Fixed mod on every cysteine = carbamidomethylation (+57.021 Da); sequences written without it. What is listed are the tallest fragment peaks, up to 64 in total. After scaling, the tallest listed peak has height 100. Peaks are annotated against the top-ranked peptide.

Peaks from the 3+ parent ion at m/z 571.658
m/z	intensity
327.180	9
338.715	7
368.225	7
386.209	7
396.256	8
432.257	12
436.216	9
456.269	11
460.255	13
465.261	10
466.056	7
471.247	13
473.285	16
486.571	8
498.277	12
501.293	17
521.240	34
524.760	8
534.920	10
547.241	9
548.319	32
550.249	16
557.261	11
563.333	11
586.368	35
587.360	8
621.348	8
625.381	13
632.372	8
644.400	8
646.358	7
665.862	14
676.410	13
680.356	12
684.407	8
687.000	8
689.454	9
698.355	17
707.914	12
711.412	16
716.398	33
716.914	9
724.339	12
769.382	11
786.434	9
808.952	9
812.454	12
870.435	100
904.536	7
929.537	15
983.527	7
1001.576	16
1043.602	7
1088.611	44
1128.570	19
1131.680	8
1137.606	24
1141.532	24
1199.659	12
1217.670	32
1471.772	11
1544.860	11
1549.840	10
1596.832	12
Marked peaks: 548.319 y_4+ | 676.410 y_5+ +K | 338.715 y_5++ | 904.536 y_7+ +DI | 1001.576 y_8+ +P | 501.293 y_8++ | 1088.611 y_9+ +S | 1217.670 y_10+ +E | 665.862 y_11++ +L | 716.398 y_12++ +T | 1544.860 y_13+ +I | 368.225 y_3-NH3+ | 1199.659 y_10-H2O+
Sequences that fit:
  PAITLESPDIKYPLR [99%]
Modified residues: none; Intensity explained: 26%; Backbone bonds with an ion: 9 of 14; Protein match: NADH-cytochrome b5 reductase 3 (CYB5R3, P00387); Protein positions: 32-46; Protein's organism: Homo sapiens; Termini: one end was not made by the enzyme; Stretches of unproven order: P1-A2, D9-I10, Y12-R15

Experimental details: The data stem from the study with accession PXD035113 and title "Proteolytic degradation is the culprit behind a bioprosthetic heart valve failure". Sample source (organism): Homo sapiens. Digestion: trypsin. The mass spectrometer was maXis.